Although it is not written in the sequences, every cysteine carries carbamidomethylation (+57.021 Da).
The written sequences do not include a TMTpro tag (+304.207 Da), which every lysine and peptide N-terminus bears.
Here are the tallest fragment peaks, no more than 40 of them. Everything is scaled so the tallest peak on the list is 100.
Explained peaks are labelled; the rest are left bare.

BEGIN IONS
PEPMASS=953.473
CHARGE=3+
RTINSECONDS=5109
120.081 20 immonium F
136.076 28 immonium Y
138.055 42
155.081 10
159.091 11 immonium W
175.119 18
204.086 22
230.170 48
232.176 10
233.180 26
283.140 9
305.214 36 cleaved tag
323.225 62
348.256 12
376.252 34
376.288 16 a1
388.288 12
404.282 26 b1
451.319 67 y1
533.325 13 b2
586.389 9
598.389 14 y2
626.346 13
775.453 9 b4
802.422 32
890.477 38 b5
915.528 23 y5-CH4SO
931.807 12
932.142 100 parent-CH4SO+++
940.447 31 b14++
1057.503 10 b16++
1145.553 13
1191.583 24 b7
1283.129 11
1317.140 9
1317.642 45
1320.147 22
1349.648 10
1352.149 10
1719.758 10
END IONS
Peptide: VELEDWN(+0.98)GRTSTADYAM(+15.99)FK
Match confidence: very high, 98%
Other contenders: nothing close
Modifications: deamidation on N7 and oxidation on M17
Intensity explained: 48%
Backbone bonds with an ion: 9 of 18
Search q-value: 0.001
From protein: Fibrinogen gamma chain (FGG, P02679)
Observed mass: 2857.397 Da
Residues the ladder does not order: L3-E4, W6-N7, G8-D14, Y15-A16

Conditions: This sample is of Homo sapiens origin. The proteins were cleaved with trypsin. Note that the data were acquired on Orbitrap Exploris 480 with HCD fragmentation.